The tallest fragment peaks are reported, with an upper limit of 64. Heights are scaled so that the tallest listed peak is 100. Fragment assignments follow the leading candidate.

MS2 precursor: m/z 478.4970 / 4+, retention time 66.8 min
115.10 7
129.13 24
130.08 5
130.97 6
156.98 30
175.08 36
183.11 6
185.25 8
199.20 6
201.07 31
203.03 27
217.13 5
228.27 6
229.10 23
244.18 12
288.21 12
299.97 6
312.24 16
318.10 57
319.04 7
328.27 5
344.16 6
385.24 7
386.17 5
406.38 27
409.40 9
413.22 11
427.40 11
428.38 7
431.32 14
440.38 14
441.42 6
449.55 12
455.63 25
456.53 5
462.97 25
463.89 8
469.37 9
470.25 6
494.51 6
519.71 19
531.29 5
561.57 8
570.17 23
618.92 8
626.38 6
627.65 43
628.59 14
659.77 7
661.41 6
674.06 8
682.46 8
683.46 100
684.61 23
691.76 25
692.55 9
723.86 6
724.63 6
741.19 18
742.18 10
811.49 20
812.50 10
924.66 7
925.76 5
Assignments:
m/z 312.24: y2+
m/z 440.38: y3+
m/z 626.38: y4+
m/z 683.46: y5+
m/z 811.49: y6+
m/z 406.38: y6++
m/z 924.66: y7+
m/z 462.97: y7++
m/z 519.71: y8++
m/z 570.17: y9++
m/z 627.65: y10++
m/z 691.76: y11++
m/z 741.19: y12++
m/z 203.03: b2+
m/z 318.10: b3+
m/z 431.32: b4+
m/z 413.22: b4-H2O+
m/z 156.98: y2++ or y1-H2O+
m/z 175.08: y1+ or a2+
m/z 684.61: y5+ M+1
m/z 812.50: y6+ M+1
Suggested sequence: SDDLVQDTLLKGWQHR (0.99)
Formula: C83H131N25O27 | Theoretical neutral mass: 1909.9646 Da | Explained intensity: 58% | Backbone bonds with an ion: 13 of 15 | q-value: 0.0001 | Protein match: RNA polymerase sigma factor (ecfG, A0A1S1P3C6) | Observed mass: 1909.959 Da

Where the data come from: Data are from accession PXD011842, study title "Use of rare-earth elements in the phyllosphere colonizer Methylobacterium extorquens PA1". This sample is of Methylorubrum extorquens PA1 origin. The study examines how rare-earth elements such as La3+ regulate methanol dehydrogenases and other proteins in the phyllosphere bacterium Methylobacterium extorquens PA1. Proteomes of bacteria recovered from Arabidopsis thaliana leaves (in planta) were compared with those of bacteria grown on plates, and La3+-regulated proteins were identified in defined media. Recorded for this sample: strain: PA1; material: bacterial cells. The digest was prepared with trypsin. Instrument: Orbitrap Fusion (fragmentation by HCD). Expect fragment mass errors of up to 0.5 m/z.